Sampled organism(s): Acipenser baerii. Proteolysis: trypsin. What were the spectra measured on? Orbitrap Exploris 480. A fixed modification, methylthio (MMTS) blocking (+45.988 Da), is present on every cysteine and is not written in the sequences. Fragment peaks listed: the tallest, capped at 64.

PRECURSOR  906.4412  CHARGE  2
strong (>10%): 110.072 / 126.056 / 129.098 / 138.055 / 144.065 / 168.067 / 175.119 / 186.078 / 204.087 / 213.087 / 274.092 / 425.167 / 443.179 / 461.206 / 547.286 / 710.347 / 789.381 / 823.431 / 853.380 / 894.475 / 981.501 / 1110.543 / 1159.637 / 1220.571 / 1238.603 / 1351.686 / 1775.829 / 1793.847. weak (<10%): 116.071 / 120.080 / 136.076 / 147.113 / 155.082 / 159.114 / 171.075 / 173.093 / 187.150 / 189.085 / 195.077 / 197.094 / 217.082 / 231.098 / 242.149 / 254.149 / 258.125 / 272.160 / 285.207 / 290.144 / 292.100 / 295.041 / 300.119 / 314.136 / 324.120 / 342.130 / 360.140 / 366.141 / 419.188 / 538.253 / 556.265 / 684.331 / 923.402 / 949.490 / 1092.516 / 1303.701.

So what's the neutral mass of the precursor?
With 1.00728 as the proton mass, (m/z − 1.00728) × 2 = 1810.868 Da.

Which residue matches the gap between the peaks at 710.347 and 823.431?
A residue mass of 113.084, that of leucine or isoleucine (L/I), matches the observed gap of 113.084.

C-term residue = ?
Residue: arginine (R).

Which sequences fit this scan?
ETETLQESALYKEDR
Estimated confidence: 0.99

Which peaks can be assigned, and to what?
1238.603: y10, 1110.543: y9, 981.501: y8, 1351.686: y11, 443.179: b4-18, 710.347: y5, 823.431: y6, 175.119: y1, 547.286: y4, 894.475: y7, 213.087: b2-18, 556.265: b5-18, 342.130: b3-18, 290.144: y2, 231.098: b2, 419.188: y3, 136.076: imm. Y, 360.140: b3, 254.149: SAL-18 internal, 272.160: SAL internal

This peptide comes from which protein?
Palmitoyl-protein thioesterase 1 (EOD39_19379, A0A444UYD8, Acipenser ruthenus), residues 280 to 294.

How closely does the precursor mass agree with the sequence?
The mass error is +5.2 ppm, as the calculated m/z is 906.4365.

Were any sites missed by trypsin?
Yes, 1: after K12.